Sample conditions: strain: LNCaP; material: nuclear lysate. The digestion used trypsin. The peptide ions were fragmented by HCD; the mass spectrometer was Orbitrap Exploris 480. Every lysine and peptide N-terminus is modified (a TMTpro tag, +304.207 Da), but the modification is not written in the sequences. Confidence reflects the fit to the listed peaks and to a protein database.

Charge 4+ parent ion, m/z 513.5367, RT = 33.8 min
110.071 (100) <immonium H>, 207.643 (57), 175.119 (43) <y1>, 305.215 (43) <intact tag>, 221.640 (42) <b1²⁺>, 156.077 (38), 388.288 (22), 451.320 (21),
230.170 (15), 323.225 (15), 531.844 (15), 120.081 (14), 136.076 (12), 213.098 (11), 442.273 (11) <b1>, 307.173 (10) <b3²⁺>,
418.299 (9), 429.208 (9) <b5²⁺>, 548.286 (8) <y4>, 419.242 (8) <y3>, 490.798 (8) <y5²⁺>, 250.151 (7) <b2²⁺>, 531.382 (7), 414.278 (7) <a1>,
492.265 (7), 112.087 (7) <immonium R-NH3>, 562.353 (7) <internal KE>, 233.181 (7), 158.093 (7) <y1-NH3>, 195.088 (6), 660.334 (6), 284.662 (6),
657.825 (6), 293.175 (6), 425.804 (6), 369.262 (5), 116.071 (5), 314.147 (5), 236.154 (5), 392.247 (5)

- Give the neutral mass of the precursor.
  By the relation M = (m/z − 1.00728) × 4, M is 2050.118 Da.

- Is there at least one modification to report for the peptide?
  None to report.

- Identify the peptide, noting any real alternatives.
  HGNEDTIKEMLR, secure